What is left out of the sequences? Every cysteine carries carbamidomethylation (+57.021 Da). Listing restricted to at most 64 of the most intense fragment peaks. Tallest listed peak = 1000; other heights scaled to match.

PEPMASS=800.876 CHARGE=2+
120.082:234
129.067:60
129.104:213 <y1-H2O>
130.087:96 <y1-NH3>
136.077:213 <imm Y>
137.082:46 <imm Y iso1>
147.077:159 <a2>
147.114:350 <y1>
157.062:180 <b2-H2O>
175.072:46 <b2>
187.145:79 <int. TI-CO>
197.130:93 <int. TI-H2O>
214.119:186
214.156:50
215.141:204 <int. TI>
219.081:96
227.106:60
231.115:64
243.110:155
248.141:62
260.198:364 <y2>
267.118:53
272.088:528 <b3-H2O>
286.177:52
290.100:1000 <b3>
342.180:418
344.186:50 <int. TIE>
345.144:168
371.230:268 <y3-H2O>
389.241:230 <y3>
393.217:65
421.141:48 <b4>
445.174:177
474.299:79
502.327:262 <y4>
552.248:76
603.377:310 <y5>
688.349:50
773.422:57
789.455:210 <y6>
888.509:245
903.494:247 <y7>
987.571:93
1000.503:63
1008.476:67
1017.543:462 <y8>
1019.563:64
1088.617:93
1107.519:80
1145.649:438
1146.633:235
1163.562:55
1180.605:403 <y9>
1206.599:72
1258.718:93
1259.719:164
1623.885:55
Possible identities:
1. SSDMYNNWTIELK - 0.99
Modifications: none
Theoretical neutral mass: 1599.7239 Da
Bond coverage: 11 of 12
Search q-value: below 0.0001
Observed mass: 1599.737 Da

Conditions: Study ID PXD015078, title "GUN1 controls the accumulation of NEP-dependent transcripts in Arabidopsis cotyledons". The biological source of the sample is Arabidopsis thaliana. Proteolytic enzyme: trypsin. Data acquired on Q Exactive.